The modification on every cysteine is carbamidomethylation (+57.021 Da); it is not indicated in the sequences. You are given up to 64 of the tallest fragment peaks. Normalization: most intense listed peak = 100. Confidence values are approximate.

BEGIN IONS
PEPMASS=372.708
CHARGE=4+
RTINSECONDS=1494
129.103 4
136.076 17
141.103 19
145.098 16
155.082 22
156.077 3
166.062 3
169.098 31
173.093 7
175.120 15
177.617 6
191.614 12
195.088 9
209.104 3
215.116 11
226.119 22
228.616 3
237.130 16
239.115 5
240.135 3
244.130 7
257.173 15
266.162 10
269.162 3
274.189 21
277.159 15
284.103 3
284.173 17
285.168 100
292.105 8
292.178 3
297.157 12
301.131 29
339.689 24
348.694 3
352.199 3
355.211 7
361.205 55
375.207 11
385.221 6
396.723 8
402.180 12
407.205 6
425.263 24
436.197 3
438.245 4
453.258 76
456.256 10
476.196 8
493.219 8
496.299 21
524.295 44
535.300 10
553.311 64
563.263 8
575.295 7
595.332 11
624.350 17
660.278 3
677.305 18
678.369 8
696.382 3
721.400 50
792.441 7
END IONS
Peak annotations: 284.173 [y2 +HK], 355.211 [y3 +A], 456.256 [y4 +T], 553.311 [y5 +P], 277.159 [y5²⁺], 624.350 [y6 +A], 721.400 [y7 +P], 361.205 [y7²⁺], 792.441 [y8 +A], 396.723 [y8²⁺], 285.168 [b3 +RGA], 191.614 [b4²⁺ +P], 453.258 [b5 +A], 524.295 [b6 +A], 595.332 [b7 +A], 696.382 [b8 +T], 348.694 [b8²⁺], 129.103 [y1-H2O], 266.162 [y2-H2O], 438.245 [y4-H2O], 535.300 [y5-H2O], 352.199 [y7-H2O²⁺], 678.369 [b8-H2O], 339.689 [b8-H2O²⁺], 375.207 [b9-H2O²⁺], 257.173 [a3], 425.263 [a5], 496.299 [a6], 141.103 [internal AP-CO], 145.098 [internal AT-CO], 155.082 [internal AT-H2O], 169.098 [internal AP], 173.093 [internal AT], 209.104 [internal AH], 226.119 [internal GAP], 240.135 [internal APA], 244.130 [internal AAT], 297.157 [internal GAPA], 407.205 [internal PTAH], 575.295 [internal PAPTAH]
Likeliest peptide: RGAPAAATAPAPTAHK - 0.99
Elemental formula: C64H106N22O19; Theoretical neutral mass: 1486.8005 Da; Cleavages seen: 12 of 15; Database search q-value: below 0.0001; Source protein: Histone H1.10 (H1-10, Q92522); Location: 128-143; Taxon: Homo sapiens; Stretches of unproven order: R1-A3, H15-K16

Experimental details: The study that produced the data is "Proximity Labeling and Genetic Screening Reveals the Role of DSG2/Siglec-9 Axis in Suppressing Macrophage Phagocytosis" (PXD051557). Sample origin: Homo sapiens. Recorded for this sample: strain: A375 melanoma cell line; material: cells; extract: streptavidin enrichment of biotinylated proteins. The protease here was trypsin. Peptides were fragmented with HCD and the spectra were recorded on Q Exactive.